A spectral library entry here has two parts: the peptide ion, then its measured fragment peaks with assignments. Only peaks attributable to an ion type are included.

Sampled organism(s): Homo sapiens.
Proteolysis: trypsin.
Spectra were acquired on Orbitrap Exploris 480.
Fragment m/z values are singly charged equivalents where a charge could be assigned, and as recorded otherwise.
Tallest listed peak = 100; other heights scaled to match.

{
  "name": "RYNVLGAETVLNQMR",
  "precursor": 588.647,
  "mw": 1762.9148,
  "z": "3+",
  "data": [[661.348,100,"y5+"],[703.393,54,"b6+"],[548.264,48,"y4+"],[986.509,45,"b9-H2O+"],[774.431,43,"b7+"],[903.472,36,"b8+"],[1004.521,33,"b9+"],[760.417,32,"y6+"],[861.466,31,"y7+"],[533.286,29,"b4+"],[646.374,28,"b5+"],[173.129,20,"int. TV-CO"],[175.120,18,"y1+"],[1103.589,15,"b10+"],[434.219,14,"b3+"],[201.125,12,"int. TV"],[1118.568,11,"y10+"],[990.508,11,"y8+"],[1100.559,8,"y10-H2O+"],[972.505,8,"y8-H2O+"],[1085.585,6,"b10-H2O+"],[306.161,6,"y2+"]]
}
Certainty: high

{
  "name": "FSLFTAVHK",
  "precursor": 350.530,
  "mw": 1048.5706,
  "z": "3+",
  "data": [[120.081,100,"immonium F"],[702.396,38,"y6+"],[173.129,33,"int. SL-CO"],[555.326,26,"y5+"],[284.174,14,"y2+"],[201.124,13,"int. SL"],[454.280,12,"y4+"],[207.114,9,"a2+"],[684.388,8,"y6-H2O+"],[110.072,8,"immonium H"],[233.166,7,"int. LF-CO"],[383.243,6,"y3+"],[330.183,6,"b3-H2O+"],[147.114,6,"y1+"],[266.163,5,"y2-H2O+"],[902.515,5,"y8+"],[235.109,4,"b2+"],[129.103,4,"y1-H2O+"],[237.136,4,"int. VH"],[348.195,3,"b3+"],[130.087,3,"y1-NH3+"],[409.223,3,"int. TAVH"],[261.162,2,"int. LF"],[408.243,2,"y7++"],[884.498,2,"y8-H2O+"],[308.171,2,"int. AVH"],[537.320,2,"y5-H2O+"],[217.100,2,"b2-H2O+"],[227.643,1,"y4++"]]
}
Certainty: high

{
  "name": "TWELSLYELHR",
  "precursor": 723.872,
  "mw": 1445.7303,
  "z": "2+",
  "data": [[1159.616,100,"y9+"],[917.491,76,"y7+"],[1030.578,60,"y8+"],[288.136,55,"b2+"],[260.141,42,"a2+"],[830.451,39,"y6+"],[717.372,38,"y5+"],[417.179,31,"b3+"],[554.310,22,"y4+"],[175.120,22,"y1+"],[900.465,15,"y7-NH3+"],[1141.602,12,"y9-H2O+"]]
}
Certainty: high

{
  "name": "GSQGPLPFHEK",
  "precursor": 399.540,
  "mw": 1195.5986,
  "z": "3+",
  "data": [[657.338,100,"y5+"],[129.103,30,"y1-H2O+"],[1034.542,26,"y9-H2O+"],[207.114,23,"y3++"],[147.114,18,"y1+"],[413.216,12,"y3+"],[145.062,11,"b2+"],[560.284,10,"y4+"],[924.500,10,"y8+"],[130.087,8,"y1-NH3+"],[770.423,8,"y6+"],[268.167,8,"int. GPL"],[382.191,6,"int. PFH"],[511.232,6,"int. PFHE"],[127.051,5,"b2-H2O+"],[639.327,5,"y5-H2O+"]]
}
Certainty: high